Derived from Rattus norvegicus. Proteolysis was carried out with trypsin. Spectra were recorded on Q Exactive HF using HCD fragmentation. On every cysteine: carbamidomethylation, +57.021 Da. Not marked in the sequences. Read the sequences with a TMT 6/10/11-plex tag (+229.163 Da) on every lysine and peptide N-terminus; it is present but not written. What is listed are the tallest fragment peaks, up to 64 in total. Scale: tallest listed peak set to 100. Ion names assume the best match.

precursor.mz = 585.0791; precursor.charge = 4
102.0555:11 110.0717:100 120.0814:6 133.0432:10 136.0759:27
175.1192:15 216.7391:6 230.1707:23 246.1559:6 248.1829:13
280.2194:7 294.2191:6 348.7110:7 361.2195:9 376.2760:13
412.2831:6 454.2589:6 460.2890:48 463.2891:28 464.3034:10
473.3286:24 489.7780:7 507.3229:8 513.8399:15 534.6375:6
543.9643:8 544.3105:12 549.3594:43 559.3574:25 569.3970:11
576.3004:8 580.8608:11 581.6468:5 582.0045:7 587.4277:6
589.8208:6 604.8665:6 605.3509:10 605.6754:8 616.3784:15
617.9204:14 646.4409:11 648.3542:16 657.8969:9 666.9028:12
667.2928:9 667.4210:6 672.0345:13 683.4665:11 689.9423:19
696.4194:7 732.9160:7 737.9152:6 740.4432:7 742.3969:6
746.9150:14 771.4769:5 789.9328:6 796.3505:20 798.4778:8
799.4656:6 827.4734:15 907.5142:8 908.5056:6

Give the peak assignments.
376.28  y1 +K
473.33  y2 +P
683.47  y4 +PL
569.40  y6^2+ +PK
617.92  y7^2+ +P
412.28  y7^3+
689.94  y9^2+ +SG
771.48  y10^2+ +Y
796.35  b4
102.06  immonium E
133.04  immonium C(cam)
136.08  immonium Y
230.17  tag ion

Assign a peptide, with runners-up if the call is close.
1. YNCEYSGPPKPLPK | 0.99

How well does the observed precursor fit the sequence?
Theoretical m/z 585.0775; mass error +2.8 ppm.

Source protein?
NPC intracellular cholesterol transporter 1 (Npc1, G3V7K5), residues 41 to 54.

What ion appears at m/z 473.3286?
Ion: y2. m/z: 473.3286. Corresponds to the last 2 residues (PK), charge 1+.

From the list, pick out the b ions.
b4.